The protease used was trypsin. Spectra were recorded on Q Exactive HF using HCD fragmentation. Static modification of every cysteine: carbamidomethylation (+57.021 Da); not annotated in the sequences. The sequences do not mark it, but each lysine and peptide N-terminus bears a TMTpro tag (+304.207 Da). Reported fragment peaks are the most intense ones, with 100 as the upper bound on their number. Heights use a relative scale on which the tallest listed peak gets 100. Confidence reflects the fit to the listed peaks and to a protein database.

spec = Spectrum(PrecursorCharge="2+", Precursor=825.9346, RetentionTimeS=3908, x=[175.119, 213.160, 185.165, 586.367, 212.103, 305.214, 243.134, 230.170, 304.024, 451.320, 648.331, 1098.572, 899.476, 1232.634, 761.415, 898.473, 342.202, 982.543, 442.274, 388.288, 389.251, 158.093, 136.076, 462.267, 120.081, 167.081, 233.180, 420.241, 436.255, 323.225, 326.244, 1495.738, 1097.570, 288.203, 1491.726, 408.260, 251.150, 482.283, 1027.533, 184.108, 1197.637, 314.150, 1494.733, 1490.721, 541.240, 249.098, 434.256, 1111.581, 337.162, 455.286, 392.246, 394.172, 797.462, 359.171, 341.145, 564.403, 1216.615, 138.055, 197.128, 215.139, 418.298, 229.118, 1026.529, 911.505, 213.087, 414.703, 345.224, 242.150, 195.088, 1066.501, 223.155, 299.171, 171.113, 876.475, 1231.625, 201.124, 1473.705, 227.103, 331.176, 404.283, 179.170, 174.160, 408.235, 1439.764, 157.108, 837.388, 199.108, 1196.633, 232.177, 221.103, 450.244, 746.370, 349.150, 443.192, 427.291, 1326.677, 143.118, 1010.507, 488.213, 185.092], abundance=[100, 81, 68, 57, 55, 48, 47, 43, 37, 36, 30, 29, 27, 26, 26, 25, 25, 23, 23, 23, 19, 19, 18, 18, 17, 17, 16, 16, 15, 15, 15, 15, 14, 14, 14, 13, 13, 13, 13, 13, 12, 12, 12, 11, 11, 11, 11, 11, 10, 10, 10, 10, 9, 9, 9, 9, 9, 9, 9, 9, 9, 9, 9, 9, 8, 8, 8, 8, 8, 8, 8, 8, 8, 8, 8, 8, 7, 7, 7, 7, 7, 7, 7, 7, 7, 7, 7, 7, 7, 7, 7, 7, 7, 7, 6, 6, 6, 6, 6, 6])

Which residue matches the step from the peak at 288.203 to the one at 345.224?
It works out to 57.021, which fits glycine (G) (residue mass 57.021).

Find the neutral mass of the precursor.
From (m/z − 1.00728) × 2 we get 1649.855 Da.

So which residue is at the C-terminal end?
R = arginine.

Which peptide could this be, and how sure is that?
N[Deamidated]GGSSELDLQGIR [99%]

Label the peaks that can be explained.
y_1-18 = 157.108, y_1-17 = 158.093, y_1 = 175.119, y_2 = 288.203, intact tag = 305.214, y_3 = 345.224, a_1 = 392.246, b_1 = 420.241, y_5 = 586.367, b_6 = 837.388, y_12 = 1231.625

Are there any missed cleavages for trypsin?
No, none.

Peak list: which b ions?
b1 and b6.